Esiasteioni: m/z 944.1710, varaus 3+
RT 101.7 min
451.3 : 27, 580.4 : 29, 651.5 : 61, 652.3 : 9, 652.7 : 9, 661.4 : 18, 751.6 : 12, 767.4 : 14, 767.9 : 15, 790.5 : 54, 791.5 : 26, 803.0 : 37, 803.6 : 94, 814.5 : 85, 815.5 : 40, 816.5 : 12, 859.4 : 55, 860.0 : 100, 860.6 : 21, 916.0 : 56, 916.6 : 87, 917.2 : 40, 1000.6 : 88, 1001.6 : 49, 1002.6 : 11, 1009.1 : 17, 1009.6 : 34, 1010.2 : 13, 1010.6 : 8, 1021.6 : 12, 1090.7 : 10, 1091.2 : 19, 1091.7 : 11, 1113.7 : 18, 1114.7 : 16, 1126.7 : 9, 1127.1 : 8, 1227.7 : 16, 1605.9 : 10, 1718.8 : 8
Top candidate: (+304.21)-DAGIEPGPDTYLALLN(+0.98)AYAEK(+304.21)
Estimated confidence: 0.85
Mods: a TMTpro tag on the N-terminus, deamidation on N16 and a TMTpro tag on K21
Elemental formula: C116[13C]14H202N24[15N]4O41
Precursor error: -0.8 ppm
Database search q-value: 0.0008
Taxon: Homo sapiens
Neutral mass: 2829.491 Da
Order not shown by the fragments: D1-I4, P6-L12, N16-A17
What each peak is:
y1: 451.3
y2: 580.4
y3: 651.5
y3 isotope: 652.3
b4: 661.4
b12(2+): 767.4
b5: 790.5
b5 isotope: 791.5
b13(2+): 803.0
y4: 814.5
y4 isotope: 815.5
b14(2+): 859.4
b15(2+): 916.0
y6: 1000.6
y6 isotope: 1001.6
b17(2+): 1009.1
b18(2+): 1090.7
y7: 1113.7
y7 isotope: 1114.7

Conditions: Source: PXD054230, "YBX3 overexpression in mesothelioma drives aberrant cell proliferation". The sample comes from Homo sapiens. Conditions of this sample: material: cultured cells; extract: OOPS interface (RNA-bound proteins); mixed conditions: mesothelioma patient-derived cell lines 7T, 8T, 13T and healthy primary control cells. Cleavage enzyme: trypsin. MS2 spectra: CID, acquired on Orbitrap Fusion Lumos. Fragment masses are of low resolution, good to about 0.5 m/z.